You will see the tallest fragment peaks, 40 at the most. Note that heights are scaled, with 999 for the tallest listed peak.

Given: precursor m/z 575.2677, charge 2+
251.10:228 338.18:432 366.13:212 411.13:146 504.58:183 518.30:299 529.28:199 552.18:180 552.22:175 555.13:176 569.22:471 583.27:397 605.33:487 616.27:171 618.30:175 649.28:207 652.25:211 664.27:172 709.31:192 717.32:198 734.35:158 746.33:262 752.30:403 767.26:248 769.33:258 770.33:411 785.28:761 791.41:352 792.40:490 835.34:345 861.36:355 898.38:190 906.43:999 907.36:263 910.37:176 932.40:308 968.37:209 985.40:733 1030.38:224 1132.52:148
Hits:
- GWDWSSGINK | 90%
Elemental formula: C52H72N14O16
Calculated monoisotopic mass: 1148.5251 Da
Mass error: -3.7 ppm
Matched intensity: 24%
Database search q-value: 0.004
Protein: Folate receptor beta (Folr2, Q05685)
Position in protein: 151-160
Species: Mus musculus
Residues whose order the peaks leave open: G1-W2, S6-K10
Annotated peaks: 518.30 = y5, 605.33 = y6, 791.41 = y7, 906.43 = y8, 985.40 = b9-H2O

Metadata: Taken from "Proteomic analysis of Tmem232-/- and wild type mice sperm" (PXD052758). The analysed material came from Mus musculus. The peptides result from digestion with trypsin. Instrument = timsTOF Pro. Processing: isotope clusters collapsed and converted to charge 1; other peaks left as measured.